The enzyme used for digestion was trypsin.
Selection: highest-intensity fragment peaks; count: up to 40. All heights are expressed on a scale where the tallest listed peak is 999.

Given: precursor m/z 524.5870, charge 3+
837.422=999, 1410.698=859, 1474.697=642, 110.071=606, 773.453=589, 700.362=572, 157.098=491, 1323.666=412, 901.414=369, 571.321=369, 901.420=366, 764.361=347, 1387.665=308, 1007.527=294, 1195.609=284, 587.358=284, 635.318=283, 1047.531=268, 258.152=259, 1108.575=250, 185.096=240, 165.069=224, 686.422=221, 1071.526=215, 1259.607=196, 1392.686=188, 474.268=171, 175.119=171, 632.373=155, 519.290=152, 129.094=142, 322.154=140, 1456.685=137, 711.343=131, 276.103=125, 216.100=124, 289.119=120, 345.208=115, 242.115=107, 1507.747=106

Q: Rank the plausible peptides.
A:
1) PSGASTGIHEALEM[Oxidation]R | 99%

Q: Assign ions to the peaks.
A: y7-CH4SO = 837.422; y14-CH4SO = 1410.698; y14 = 1474.697; imm H = 110.071; y6-CH4SO = 700.362; a2 = 157.098; y13-CH4SO = 1323.666; y5-CH4SO = 571.321; y7 = 901.420; y6 = 764.361; y13 = 1387.665; y9-CH4SO = 1007.527; y11-CH4SO = 1195.609; y5 = 635.318; y10-CH4SO = 1108.575; y9 = 1071.526; y11 = 1259.607; y1 = 175.119; y2 = 322.154; y14-H2O = 1456.685; SGA internal = 216.100; b3 = 242.115

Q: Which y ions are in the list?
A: y1, y2, y5, y6, y7, y9, y11, y13 and y14.

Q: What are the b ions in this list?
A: b3.

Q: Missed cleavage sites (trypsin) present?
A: Zero missed sites.

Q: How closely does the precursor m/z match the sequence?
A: The theoretical m/z is 524.5876, which gives an error of -1.1 ppm.